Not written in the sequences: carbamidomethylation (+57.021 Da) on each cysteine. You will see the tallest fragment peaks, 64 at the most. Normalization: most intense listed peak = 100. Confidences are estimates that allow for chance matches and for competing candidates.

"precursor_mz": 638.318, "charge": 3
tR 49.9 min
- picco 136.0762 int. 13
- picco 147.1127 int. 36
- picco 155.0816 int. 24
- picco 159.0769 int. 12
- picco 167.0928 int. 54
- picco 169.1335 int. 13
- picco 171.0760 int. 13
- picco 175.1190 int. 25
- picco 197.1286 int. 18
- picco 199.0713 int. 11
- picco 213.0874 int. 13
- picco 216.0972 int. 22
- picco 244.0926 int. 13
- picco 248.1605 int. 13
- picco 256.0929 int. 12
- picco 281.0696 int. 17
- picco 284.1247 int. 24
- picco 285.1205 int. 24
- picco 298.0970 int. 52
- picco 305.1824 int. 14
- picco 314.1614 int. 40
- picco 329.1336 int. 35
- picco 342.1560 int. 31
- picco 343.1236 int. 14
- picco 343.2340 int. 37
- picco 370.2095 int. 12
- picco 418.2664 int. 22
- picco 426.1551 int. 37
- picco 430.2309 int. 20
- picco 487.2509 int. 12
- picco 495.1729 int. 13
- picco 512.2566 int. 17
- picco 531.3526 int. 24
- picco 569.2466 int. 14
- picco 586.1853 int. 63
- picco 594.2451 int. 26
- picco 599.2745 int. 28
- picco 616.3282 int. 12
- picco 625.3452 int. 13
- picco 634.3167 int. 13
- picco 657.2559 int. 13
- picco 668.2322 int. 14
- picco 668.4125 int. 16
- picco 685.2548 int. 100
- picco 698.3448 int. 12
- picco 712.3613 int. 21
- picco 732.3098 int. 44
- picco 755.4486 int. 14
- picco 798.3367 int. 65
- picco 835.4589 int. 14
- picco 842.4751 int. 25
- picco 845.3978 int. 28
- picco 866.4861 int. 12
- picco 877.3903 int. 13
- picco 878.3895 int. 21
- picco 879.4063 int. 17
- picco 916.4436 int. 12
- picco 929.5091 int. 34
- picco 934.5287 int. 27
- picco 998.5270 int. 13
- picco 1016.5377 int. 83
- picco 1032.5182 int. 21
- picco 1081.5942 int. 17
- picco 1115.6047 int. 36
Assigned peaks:
  147.1127 y1
  159.0769 int. GT
  248.1605 y2
  298.0970 b2
  305.1824 y3
  418.2664 y4
  426.1551 b3
  531.3526 y5
  586.1853 b4
  657.2559 a5
  668.2322 b5-NH3
  668.4125 y6
  685.2548 b5
  755.4486 y7
  798.3367 b6
  842.4751 y8
  929.5091 y9
  998.5270 y10-H2O
  1016.5377 y10
  1115.6047 y11
Call: CHQCVIVSSSSHLLGTK
ID confidence: 0.99
Mods: only the fixed ones | Formula: C79H133N25O26S2 | Measured neutral mass: 1911.932 Da | Order not shown by the fragments: C1-H2

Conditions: Source organism: Homo sapiens. Sample conditions: material: colon mucosa biopsy (sigmoid); clinical group: ulcerative colitis (non-inflamed tissue); method: nanoLC C18, Q Exactive Plus, positive DDA, label-free. Digest: trypsin. Precursor fragmentation: HCD.